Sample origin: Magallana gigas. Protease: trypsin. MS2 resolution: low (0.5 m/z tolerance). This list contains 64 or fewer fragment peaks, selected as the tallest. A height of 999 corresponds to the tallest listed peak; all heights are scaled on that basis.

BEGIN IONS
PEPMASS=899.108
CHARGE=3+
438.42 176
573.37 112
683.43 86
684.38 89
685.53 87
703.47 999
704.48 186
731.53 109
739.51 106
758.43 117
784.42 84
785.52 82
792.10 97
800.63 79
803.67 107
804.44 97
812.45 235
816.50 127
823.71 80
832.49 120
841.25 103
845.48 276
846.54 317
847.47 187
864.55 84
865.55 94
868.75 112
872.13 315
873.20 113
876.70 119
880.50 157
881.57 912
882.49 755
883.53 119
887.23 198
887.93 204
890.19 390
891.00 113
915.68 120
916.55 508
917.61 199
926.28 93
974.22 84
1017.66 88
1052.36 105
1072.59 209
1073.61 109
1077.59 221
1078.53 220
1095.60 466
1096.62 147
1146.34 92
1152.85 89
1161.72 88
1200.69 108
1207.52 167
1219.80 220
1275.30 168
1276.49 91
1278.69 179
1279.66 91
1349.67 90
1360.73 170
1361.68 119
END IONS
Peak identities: b16-18^2 881.57 | y10 916.55 | b16^2 890.19 | y9 845.48 | b14^2 812.45 | y24^2 1219.80 | y12 1072.59 | y10+i 917.61 | b25^2 or y25-18^2 1275.30 | y8 758.43 | y6 573.37 | y12+i 1073.61 | y13 1200.69 | b13-18^2 739.51 | y21^2 or b9 1052.36 | b15^2 841.25 | b17^2 926.28 | y23^2 1146.34 | b19-18^2 1017.66 | b22^2 1161.72 | y19^2 974.22
Call: QEFSTGVM[+15.9949]RNETVQGVASNAAQGAVK 98%
Explained intensity: 36%; Bonds covered: 11 of 25; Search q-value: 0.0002; Precursor neutral mass: 2694.302 Da